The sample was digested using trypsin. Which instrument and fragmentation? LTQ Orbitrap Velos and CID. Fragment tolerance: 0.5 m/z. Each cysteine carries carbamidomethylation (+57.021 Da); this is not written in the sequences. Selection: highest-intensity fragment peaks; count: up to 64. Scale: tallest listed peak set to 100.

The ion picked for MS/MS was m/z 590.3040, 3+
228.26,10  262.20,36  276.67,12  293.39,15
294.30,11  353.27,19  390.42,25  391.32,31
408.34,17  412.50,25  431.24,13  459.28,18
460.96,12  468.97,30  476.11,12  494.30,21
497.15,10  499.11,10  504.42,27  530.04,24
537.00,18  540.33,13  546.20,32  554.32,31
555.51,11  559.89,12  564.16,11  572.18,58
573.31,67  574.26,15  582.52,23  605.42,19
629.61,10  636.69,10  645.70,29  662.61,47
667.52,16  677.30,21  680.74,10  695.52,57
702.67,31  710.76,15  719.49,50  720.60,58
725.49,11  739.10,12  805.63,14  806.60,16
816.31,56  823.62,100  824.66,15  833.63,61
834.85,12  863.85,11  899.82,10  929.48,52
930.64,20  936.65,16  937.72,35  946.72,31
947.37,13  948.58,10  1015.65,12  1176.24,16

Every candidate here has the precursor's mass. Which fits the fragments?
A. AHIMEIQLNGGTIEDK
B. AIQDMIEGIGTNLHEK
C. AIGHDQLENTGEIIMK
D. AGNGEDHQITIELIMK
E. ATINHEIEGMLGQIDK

A fits best. Ion matches (b and y): 15 for A, 1 for B, 6 for C, 2 for D and 6 for E.

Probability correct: 0.99
Peak labels: [(262.20, "y2+"), (391.32, "y3+"), (412.50, "b7++"), (468.97, "b8++"), (504.42, "y4+"), (554.32, "b10++"), (582.52, "b5+"), (605.42, "y5+"), (662.61, "y6+"), (667.52, "a6+"), (695.52, "b6+"), (719.49, "y7+"), (805.63, "b7-H2O+"), (806.60, "b7-NH3+"), (823.62, "b7+"), (824.66, "b7+ 13C"), (833.63, "y8+"), (936.65, "b8+"), (946.72, "y9+")]